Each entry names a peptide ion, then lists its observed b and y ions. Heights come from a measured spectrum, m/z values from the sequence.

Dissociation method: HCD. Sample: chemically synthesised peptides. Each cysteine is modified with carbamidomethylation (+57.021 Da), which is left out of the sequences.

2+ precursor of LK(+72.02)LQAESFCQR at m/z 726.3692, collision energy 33
175.119 [28] y1, 303.178 [7] y2, 314.207 [100] b2, 427.292 [19] b3, 495.269 [3] b8++, 555.350 [4] b4

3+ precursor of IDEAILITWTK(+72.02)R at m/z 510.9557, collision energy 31
175.119 [35] y1, 229.118 [35] b2, 358.161 [8] b3, 375.235 [6] y2, 429.198 [60] b4, 438.751 [7] y6++, 476.283 [51] y3, 542.282 [84] b5, 655.366 [31] b6, 662.362 [100] y4
763.410 [85] y5, 876.494 [10] y6

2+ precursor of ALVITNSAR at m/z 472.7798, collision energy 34
175.119 [42] y1, 185.128 [61] b2, 246.156 [3] y2, 284.197 [17] b3, 331.185 [1] y6++, 333.188 [5] y3, 447.231 [17] y4, 548.279 [96] y5, 661.363 [100] y6, 760.431 [72] y7
873.515 [1] y8

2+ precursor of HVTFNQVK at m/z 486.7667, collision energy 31
147.113 [42] y1, 237.135 [100] b2, 246.181 [12] y2, 300.150 [17] b5++, 338.182 [7] b3, 364.180 [11] b6++, 413.714 [1] b7++, 485.251 [9] b4, 488.283 [14] y4, 599.294 [18] b5
635.351 [10] y5, 727.352 [31] b6, 736.399 [96] y6, 826.421 [8] b7, 835.467 [44] y7

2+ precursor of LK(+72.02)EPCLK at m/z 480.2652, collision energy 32
147.113 [100] y1, 260.197 [9] y2, 314.207 [52] b2, 407.212 [1] b6++, 420.228 [1] y3, 443.250 [26] b3, 646.323 [1] y5, 813.417 [3] b6

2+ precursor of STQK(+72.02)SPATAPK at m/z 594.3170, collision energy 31
147.113 [17] y1, 189.087 [24] b2, 244.166 [79] y2, 292.674 [3] y6++, 315.203 [29] y3, 317.146 [8] b3, 336.190 [2] y7++, 416.250 [20] y4, 500.277 [18] y9++, 517.262 [17] b4
521.264 [1] b10++, 550.801 [7] y10++, 584.340 [70] y6, 604.294 [6] b5, 671.372 [100] y7, 772.384 [1] b7, 871.488 [65] y8, 873.431 [1] b8, 944.468 [2] b9, 999.547 [19] y9
1041.521 [1] b10

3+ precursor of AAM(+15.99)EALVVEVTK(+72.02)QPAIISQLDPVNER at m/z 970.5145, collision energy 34
175.119 [14] y1, 290.117 [2] b3, 304.162 [2] y2, 418.204 [4] y3, 419.159 [5] b4, 490.197 [17] b5, 603.281 [20] b6, 614.326 [100] y5, 702.349 [20] b7, 729.353 [16] y6
801.417 [8] b8, 842.437 [9] y7, 930.460 [6] b9, 970.495 [8] y8, 1029.529 [5] b10, 1057.527 [27] y9, 1170.611 [20] y10, 1283.695 [5] y11, 1354.733 [4] y12, 1451.785 [29] y13
1579.844 [6] y14

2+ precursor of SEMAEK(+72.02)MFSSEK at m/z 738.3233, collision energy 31
147.113 [51] y1, 217.082 [100] b2, 276.155 [15] y2, 348.122 [24] b3, 363.187 [32] y3, 419.159 [14] b4, 450.219 [38] y4, 464.726 [3] y7++, 529.247 [8] y8++, 557.233 [5] b9++
597.288 [24] y5, 630.286 [20] y10++, 728.328 [65] y6, 748.318 [2] b6, 928.444 [30] y7, 1057.487 [36] y8, 1113.459 [2] b9, 1128.524 [46] y9, 1259.565 [35] y10, 1388.607 [3] y11

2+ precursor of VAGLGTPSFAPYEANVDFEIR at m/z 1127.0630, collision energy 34
171.113 [22] b2, 175.119 [31] y1, 228.134 [48] b3, 288.203 [34] y2, 341.218 [4] b4, 398.240 [4] b5, 417.246 [6] y3, 499.287 [6] b6, 564.314 [61] y4, 679.341 [11] y5
778.409 [4] y6, 892.452 [7] y7, 963.489 [27] y8, 1092.532 [8] y9, 1255.595 [5] y10, 1352.648 [100] y11, 1423.685 [26] y12, 1570.754 [6] y13, 1657.786 [6] y14, 1754.838 [34] y15
1855.886 [3] y16

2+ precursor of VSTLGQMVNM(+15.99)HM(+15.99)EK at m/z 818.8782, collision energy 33
147.113 [21] y1, 288.155 [43] b3, 618.762 [35] y10++, 675.304 [29] y11++, 707.285 [24] y5, 821.328 [51] y6, 920.396 [35] y7, 1051.437 [51] y8, 1236.517 [100] y10

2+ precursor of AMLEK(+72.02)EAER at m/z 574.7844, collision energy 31
175.119 [70] y1, 203.085 [100] b2, 304.162 [11] y2, 316.169 [22] b3, 352.682 [11] y5++, 375.199 [41] y3, 387.689 [1] b6++, 417.204 [6] y6++, 445.212 [6] b4, 473.746 [39] y7++
504.241 [37] y4, 645.328 [3] b5, 704.357 [69] y5, 833.400 [93] y6, 946.484 [99] y7, 1077.525 [7] y8

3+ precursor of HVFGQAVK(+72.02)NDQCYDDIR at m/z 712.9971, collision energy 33
175.119 [100] y1, 237.135 [21] b2, 288.203 [50] y2, 384.203 [4] b3, 403.230 [10] y3, 470.256 [5] b8++, 518.257 [11] y4, 569.283 [13] b5, 584.791 [5] b10++, 640.320 [39] b6
681.320 [16] y5, 739.389 [44] b7, 939.505 [9] b8, 1168.575 [7] b10